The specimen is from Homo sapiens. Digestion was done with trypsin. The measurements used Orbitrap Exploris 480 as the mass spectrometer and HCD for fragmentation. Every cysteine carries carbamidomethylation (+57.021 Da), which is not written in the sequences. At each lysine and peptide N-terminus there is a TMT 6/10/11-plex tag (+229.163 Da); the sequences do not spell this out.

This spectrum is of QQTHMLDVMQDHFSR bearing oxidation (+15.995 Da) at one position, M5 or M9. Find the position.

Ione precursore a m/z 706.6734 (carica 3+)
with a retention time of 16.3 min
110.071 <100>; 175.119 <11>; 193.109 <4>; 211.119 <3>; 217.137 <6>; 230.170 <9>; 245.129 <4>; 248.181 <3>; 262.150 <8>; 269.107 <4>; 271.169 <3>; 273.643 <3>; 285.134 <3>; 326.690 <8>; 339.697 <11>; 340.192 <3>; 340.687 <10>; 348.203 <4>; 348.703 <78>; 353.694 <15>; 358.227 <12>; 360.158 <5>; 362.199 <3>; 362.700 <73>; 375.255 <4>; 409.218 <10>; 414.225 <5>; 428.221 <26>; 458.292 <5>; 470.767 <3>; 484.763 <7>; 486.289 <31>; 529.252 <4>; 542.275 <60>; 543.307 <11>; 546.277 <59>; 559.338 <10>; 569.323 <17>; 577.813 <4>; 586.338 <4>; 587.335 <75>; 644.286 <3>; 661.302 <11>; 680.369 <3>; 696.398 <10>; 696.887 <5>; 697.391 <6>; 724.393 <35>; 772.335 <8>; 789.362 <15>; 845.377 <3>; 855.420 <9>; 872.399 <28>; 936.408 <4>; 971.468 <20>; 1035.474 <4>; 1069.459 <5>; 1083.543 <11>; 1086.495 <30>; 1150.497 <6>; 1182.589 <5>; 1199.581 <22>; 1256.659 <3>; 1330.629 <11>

The modification is placed on M9, which gives QQTHMLDVM[+15.9949]QDHFSR. b5++ at 428.221, b7++ at 542.275 and b7 at 1083.543 can be explained by M9 but not by M5.

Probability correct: 99%
Fragment assignments:
110.07  imm(H)
587.34  b3
362.70  b4++
542.28  b7++
546.28  y4
724.39  b4
486.29  b2
1086.50  y9-CH4SO
872.40  y7-CH4SO
428.22  b5++
1199.58  y10-CH4SO
971.47  y8-CH4SO
569.32  b3-H2O
789.36  y6
353.69  b4-H2O++
358.23  b1
175.12  y1
661.30  y5
1083.54  b7
559.34  a3
696.40  a4
409.22  y3
230.17  intact tag
772.34  y6-NH3
262.15  y2
484.76  b6++
1150.50  y9
360.16  MLD internal
458.29  a2
936.41  y7
529.25  y4-NH3
1035.47  y8
269.11  HM internal
285.13  HF internal
644.29  y5-NH3
273.64  y4++